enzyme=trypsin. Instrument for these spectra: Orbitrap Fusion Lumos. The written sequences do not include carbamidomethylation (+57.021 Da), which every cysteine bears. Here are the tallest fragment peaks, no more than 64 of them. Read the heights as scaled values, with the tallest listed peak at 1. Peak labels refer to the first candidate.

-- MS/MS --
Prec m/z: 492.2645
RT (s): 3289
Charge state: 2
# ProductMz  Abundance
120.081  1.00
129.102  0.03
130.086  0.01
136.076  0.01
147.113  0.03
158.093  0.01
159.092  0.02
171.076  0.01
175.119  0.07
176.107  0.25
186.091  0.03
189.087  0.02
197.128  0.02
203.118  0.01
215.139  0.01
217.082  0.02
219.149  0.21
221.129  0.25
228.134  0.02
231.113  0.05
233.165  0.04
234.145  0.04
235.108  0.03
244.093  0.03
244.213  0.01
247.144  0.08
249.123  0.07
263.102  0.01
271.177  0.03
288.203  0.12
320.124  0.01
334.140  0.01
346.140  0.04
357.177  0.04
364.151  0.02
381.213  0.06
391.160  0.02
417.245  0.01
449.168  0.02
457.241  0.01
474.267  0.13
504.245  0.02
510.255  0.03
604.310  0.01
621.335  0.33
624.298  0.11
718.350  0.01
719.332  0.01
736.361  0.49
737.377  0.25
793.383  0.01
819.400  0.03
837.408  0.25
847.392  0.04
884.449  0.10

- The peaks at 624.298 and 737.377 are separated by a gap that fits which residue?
  The gap is 113.079, which matches leucine or isoleucine (L/I), residue mass 113.084.

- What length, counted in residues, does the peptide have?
  Its length is 8 residues.

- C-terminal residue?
  Lysine, written K.

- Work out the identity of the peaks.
  147.113	y1
234.145	y2
381.213	y3
510.255	y4
624.298	y5
737.377	y6
884.449	y7
247.144	b2
474.267	b4
837.408	b7
129.102	y1-H2O
130.086	y1-NH3
457.241	b4-NH3
819.400	b7-H2O
219.149	a2
228.134	int(IN)
235.108	int(FS)
244.093	int(NE)
346.140	int(EFS-H2O)
357.177	int(INE)
364.151	int(EFS)
391.160	int(NEF)
504.245	int(FINE)
120.081	imm(F)

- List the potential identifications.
  #1 VFINEFSK: 99%

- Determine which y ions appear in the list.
  y1, y2, y3, y4, y5, y6 and y7.

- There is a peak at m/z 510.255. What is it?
  Ion y4 is the peak at m/z 510.255: the last 4 residues (EFSK), charge 1+.

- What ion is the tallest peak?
  m/z 120.081 is assigned as imm(F), that is, the immonium ion of phenylalanine.